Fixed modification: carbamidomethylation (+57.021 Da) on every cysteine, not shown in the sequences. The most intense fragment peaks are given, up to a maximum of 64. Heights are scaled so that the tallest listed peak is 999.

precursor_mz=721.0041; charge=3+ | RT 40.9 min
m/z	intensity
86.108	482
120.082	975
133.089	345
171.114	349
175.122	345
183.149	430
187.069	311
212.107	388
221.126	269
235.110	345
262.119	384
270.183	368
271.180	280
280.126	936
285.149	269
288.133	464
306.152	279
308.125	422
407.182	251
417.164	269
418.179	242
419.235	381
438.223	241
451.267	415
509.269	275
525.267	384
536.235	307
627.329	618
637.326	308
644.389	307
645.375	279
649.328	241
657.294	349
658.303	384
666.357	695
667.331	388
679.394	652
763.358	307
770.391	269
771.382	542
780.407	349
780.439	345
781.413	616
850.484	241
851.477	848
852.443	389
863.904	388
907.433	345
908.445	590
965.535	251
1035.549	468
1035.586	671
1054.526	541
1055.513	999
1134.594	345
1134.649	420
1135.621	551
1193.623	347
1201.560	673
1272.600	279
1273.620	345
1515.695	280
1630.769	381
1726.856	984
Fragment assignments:
175.122,y1 +R
306.152,y2 +M
657.294,y5 +TYS
770.391,y6 +I
907.433,y7 +H
1054.526,y8 +F
1201.560,y9 +F
1272.600,y10 +A
1515.695,y12 +EN
187.069,b2 +EG
417.164,b4-H2O
120.082,immonium F
658.303,y5 13C
Sequences that fit:
#1 EGFTPLENAFFHITYSMR selected as M+1: likely
#2 EGFTPLEN[Deamidated]AFFHITYSMR: unlikely
The 1 Da shift has two readings: isotope or deamidation.
Observed mass: 2159.990 Da (M+1 peak)

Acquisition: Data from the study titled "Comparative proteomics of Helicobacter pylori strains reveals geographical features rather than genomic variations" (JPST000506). Digestion of the proteins employed trypsin.